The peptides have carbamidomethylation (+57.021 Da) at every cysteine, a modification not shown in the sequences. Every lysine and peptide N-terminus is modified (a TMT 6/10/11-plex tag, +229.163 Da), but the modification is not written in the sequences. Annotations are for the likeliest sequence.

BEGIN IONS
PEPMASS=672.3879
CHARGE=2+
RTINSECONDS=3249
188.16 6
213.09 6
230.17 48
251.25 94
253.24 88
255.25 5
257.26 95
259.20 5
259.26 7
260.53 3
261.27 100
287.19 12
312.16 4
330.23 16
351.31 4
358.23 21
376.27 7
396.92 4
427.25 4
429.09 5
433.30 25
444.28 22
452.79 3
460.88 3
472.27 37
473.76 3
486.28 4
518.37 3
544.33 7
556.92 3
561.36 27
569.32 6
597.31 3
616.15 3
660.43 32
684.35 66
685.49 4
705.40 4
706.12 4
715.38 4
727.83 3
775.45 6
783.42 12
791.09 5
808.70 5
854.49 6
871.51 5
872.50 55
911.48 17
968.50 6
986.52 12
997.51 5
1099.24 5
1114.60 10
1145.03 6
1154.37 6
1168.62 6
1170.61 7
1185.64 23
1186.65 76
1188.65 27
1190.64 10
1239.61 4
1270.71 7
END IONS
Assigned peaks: 376.27 (y1); 433.30 (y2); 561.36 (y3); 660.43 (y4); 775.45 (y5); 872.50 (y6); 287.19 (b1); 358.23 (b2); 472.27 (b3); 569.32 (b4); 684.35 (b5); 783.42 (b6); 911.48 (b7); 968.50 (b8); 544.33 (y3-NH3); 854.49 (y6-H2O); 259.20 (a1); 330.23 (a2); 444.28 (a3); 312.16 (internal-PDV); 230.17 (cleaved tag)
Proposed peptide: GANPDVQGK
Chance of being right: 0.99
Monoisotopic mass: 1342.7611 Da | Precursor mass error: +0.1 ppm | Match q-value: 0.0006 | Source protein: Ankyrin (MGAL_10B052103, A0A8B6H9A3) | Position in protein: 544-552 | Organism: Mytilus galloprovincialis | Neutral mass: 1342.761 Da

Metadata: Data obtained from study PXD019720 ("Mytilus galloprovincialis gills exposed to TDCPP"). The sample derives from Mytilus galloprovincialis. Conditions of this sample: run type: fraction series; material: gills; mixed conditions: control, solvent control (acetone) and TDCPP 10 µg/L at 7 and 28 days; extract: high pH reversed-phase peptide fraction; fraction: fraction 3. The protease used was trypsin. The mass spectrometer was LTQ Orbitrap Elite.